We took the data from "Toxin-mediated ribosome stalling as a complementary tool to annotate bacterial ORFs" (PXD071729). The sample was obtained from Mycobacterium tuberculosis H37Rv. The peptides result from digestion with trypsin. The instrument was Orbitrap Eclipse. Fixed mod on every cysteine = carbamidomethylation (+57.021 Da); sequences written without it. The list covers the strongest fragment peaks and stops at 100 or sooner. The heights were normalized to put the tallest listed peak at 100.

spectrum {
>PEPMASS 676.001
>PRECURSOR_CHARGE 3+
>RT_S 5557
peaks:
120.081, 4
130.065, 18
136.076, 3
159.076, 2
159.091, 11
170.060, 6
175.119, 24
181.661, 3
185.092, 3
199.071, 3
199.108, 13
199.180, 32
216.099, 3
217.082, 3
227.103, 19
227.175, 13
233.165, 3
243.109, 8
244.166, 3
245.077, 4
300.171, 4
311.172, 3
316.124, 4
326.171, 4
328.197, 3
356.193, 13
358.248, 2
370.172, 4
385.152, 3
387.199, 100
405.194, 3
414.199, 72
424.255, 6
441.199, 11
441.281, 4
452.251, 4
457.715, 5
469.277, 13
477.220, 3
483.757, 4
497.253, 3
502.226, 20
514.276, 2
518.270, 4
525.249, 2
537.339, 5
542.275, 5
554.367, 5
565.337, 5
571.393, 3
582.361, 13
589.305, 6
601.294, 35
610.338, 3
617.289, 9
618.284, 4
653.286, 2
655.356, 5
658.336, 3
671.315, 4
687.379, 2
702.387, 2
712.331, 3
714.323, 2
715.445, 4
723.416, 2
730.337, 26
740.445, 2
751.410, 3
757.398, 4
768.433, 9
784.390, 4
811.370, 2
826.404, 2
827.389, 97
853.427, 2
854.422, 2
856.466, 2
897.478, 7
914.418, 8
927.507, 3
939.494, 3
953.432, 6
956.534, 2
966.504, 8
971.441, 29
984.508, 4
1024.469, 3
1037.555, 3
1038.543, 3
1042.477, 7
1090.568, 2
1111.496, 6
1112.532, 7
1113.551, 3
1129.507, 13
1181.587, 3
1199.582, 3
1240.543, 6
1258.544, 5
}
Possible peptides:
* LLGGQLWESAGSPEVDPDR [firm]
Elemental formula: C88H136N24O31 | Monoisotopic mass: 2024.9803 Da | Organism: Mycobacterium tuberculosis | Precursor neutral mass: 2024.981 Da | Stretches of unproven order: G3-Q5, P17-D18
Fragment ions: 387.199 y3, 827.389 y7, 414.199 y7^2, 601.294 y5, 199.180 a2, 971.441 y9, 730.337 y6, 175.119 y1, 502.226 y4, 227.103 int PE, 469.277 b5, 1129.507 y11, 356.193 int LGGQ, 227.175 b2, 199.108 int PE-CO, 582.361 b6, 441.199 int PEVD, 159.091 Imm-W, 768.433 b7, 243.109 int GGQ, 914.418 y8, 966.504 b9-H2O, 897.478 b8, 1042.477 y10, 953.432 y9-H2O, 1111.496 y11-H2O, 1240.543 y12-H2O, 457.715 y8^2, 1258.544 y12, 565.337 b6-NH3, 554.367 a6, 452.251 b5-NH3, 300.171 int LW, 326.171 int PEV, 370.172 y3-NH3, 984.508 b9, 441.281 a5, 185.092 int SP, 1024.469 y10-H2O, 1181.587 b12-H2O, 216.099 int SAG, 477.220 y9-H2O^2, 751.410 b7-NH3, 217.082 int ES, 199.071 int ES-H2O, 405.194 y7-H2O^2, 712.331 y6-H2O, 159.076 int SA, 740.445 a7